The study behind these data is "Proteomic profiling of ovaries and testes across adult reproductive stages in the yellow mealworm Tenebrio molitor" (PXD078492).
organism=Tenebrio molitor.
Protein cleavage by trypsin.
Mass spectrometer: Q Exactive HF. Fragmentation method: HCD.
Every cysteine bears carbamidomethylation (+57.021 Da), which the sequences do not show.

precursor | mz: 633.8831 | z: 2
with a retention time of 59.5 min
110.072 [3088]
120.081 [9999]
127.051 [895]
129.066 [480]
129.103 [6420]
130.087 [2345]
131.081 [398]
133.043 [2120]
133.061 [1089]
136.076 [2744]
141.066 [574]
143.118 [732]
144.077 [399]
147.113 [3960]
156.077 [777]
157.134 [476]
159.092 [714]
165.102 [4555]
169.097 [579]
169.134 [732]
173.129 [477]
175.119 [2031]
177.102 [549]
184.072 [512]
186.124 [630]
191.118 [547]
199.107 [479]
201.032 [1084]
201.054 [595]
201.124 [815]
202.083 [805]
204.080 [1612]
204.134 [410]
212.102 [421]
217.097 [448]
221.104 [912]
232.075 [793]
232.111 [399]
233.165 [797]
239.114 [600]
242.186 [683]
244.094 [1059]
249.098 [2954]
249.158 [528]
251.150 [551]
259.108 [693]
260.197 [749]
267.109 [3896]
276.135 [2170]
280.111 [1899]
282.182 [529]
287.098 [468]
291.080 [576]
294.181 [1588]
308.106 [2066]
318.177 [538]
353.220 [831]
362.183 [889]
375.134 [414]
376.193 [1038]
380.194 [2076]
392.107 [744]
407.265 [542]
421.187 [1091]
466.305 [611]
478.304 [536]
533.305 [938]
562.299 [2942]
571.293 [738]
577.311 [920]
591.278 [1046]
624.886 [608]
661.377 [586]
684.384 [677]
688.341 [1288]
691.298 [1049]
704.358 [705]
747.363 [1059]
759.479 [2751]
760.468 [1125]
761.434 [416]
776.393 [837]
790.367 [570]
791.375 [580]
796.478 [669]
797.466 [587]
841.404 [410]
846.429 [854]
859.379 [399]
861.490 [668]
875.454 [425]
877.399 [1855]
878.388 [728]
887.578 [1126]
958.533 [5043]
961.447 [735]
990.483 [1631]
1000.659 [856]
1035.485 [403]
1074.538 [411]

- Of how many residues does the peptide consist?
  Peptide length = 11 residues.

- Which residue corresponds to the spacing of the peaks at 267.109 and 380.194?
  Gap: 113.085 | Match: leucine or isoleucine (L/I) | Residue mass: 113.084

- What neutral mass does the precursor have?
  In daltons, 1265.752, from (m/z − 1.00728) × 2.

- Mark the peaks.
  147.113 = y(1) +K, 294.181 = y(2) +F, 407.265 = y(3) +L, 478.304 = y(4) +A, 759.479 = y(7) +PAI, 887.578 = y(8) +K, 1000.659 = y(9) +L, 267.109 = b(2) +EH, 380.194 = b(3) +L, 129.103 = y(1)-18, 130.087 = y(1)-17, 249.098 = b(2)-18, 362.183 = b(3)-18, 239.114 = a(2), 282.182 = int(PAI), 353.220 = int(PAIA), 466.305 = int(PAIAL), 110.072 = immonium H, 120.081 = immonium F

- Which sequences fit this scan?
  EHLKPAIALFK (very high)
Further peaks fit a co-eluting peptide: CACVDVPFGGGK, 2+, precursor 633.78. Ions: 204.134 = y(2), 232.075 = b(2), 318.177 = y(4), 392.107 = b(3), 562.299 = y(6), 776.393 = y(8)